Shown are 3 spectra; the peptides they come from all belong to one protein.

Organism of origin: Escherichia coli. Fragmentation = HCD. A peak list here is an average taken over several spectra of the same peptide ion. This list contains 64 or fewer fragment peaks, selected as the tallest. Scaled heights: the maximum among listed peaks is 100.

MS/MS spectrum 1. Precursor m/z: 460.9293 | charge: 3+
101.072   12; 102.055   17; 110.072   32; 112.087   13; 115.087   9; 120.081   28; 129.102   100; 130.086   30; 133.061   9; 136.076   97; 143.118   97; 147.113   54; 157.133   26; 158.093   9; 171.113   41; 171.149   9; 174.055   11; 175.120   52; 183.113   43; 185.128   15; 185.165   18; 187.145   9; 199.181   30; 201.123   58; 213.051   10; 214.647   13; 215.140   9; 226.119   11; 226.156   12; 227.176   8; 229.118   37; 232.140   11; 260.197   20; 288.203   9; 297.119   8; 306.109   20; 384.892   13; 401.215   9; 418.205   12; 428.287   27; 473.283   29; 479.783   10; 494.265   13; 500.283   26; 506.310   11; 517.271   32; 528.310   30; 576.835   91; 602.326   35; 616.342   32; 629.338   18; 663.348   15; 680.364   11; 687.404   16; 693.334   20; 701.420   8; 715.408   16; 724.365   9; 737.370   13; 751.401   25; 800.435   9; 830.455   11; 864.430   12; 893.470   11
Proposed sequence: LDPPKETTAPALK, near certain, 99%
Ion assignments:
Imm-E	102.055
y1-H2O	129.102
y1-NH3	130.086
y1	147.113
a2	201.123
y4++	214.647
b2	229.118
y2	260.197
y11+++	384.892
y4	428.287
y9++	479.783
y10++	528.310
y11++	576.835
b6	680.364
y7	701.420
y8	830.455

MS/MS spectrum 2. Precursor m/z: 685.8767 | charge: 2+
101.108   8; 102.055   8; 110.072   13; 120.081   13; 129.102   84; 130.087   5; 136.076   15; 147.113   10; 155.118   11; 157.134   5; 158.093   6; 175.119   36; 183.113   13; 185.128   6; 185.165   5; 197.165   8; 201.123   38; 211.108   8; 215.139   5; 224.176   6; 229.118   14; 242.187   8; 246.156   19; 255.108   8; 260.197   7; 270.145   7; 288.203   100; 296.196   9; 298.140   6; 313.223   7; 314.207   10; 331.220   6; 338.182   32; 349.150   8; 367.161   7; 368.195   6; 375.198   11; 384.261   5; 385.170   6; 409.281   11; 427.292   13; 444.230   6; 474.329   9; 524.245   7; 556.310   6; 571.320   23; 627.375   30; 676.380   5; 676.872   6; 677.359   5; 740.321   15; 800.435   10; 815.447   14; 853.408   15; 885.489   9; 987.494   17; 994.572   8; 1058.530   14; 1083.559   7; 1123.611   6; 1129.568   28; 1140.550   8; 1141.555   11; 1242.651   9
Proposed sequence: KLAAGDMIPADLR, near certain, 99%
Ion assignments:
a1	101.108
y1-NH3	158.093
y1	175.119
b2-H2O	224.176
b2	242.187
b6-NH3++	270.145
y2	288.203
b3-NH3	296.196
b3	313.223
b4	384.261
b6	556.310
y5	571.320
parent-H2O++	676.872
parent-NH3++	677.359
b8	800.435
y7	815.447
y9	987.494
y10	1058.530
b11	1083.559
y11	1129.568
y12	1242.651

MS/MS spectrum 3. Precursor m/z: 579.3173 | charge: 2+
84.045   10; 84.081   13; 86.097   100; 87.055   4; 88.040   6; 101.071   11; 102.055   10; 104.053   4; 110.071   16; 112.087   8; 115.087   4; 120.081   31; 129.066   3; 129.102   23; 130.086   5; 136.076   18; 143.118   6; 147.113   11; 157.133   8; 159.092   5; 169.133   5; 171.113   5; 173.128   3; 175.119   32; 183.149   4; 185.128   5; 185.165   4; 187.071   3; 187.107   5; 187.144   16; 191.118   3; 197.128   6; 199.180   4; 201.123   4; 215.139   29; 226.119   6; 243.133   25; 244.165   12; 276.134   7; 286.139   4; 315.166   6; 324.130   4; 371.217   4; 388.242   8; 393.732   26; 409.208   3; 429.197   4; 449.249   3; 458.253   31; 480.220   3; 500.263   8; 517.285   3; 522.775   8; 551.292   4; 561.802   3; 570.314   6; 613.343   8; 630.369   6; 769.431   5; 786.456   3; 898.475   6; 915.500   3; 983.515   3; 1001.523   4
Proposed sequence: LEEGVIEGRR, near certain, 99%
Ion assignments:
Imm-E-H2O	84.045
Imm-L/I	86.097
Imm-E	102.055
Imm-R-NH3	112.087
y1	175.119
internal-EG	187.071
a2	215.139
b2	243.133
internal-EGV	286.139
y3-NH3	371.217
y3	388.242
y7++	393.732
b4	429.197
y8-H2O++	449.249
y8++	458.253
y4	517.285
y9++	522.775
parent-H2O++	570.314
y5-NH3	613.343
y5	630.369
y7-NH3	769.431
y7	786.456
y8-NH3	898.475
y8	915.500
b9	983.515

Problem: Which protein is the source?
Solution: Magnesium-transporting ATPase, P-type 1 (mgtA, P0ABB8).

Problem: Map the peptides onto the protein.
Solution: KLAAGDMIPADLR (186-198), LDPPKETTAPALK (544-556), LEEGVIEGRR (681-690).

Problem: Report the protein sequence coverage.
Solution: Together they cover 36 out of 898 residues (4%).